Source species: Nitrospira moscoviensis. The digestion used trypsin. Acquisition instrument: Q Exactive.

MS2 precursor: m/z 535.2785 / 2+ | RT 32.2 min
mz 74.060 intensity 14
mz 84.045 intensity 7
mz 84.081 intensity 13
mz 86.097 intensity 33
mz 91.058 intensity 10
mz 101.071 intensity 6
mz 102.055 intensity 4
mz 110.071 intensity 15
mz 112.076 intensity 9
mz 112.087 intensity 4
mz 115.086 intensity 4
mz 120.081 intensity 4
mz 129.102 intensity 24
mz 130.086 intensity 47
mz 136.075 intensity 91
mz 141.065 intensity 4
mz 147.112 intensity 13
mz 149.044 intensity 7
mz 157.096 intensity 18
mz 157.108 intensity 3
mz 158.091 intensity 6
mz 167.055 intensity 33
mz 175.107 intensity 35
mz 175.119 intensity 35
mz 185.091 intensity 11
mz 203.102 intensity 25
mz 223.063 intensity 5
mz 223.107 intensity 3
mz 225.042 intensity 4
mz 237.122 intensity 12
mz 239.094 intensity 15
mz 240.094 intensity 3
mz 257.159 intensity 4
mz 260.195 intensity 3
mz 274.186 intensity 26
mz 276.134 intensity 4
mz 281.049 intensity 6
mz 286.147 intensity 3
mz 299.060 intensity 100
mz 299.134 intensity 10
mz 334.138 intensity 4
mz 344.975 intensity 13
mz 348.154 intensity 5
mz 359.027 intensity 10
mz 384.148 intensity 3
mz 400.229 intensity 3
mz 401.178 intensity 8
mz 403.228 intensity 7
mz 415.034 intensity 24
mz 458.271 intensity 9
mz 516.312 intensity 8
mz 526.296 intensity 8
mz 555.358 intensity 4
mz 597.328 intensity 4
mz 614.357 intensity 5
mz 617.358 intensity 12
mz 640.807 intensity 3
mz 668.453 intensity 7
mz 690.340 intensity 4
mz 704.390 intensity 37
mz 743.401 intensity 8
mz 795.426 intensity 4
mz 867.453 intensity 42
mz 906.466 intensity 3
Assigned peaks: 74.060 = a1 | 84.045 = imm E-H2O | 86.097 = imm L/I | 102.055 = imm E | 112.087 = imm R-NH3 | 136.075 = imm Y | 157.108 = y1-H2O | 158.091 = y1-NH3 | 175.107 = a2 | 175.119 = y1 | 185.091 = b2-H2O | 203.102 = b2 | 257.159 = y2-NH3 | 274.186 = y2 | 348.154 = b3-H2O | 403.228 = y3 | 516.312 = y4 | 617.358 = y5 | 704.390 = y6 | 867.453 = y7
Shortlist: {"TTYSTLEVR": "99%"}
PTMs: none; Chemical formula: C46H76N12O17; Precursor error: -2.5 ppm; Explained intensity: 45%; Backbone bonds with an ion: 7 of 8; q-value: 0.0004; Protein's organism: Nitrospira moscoviensis; Residues the ladder does not order: none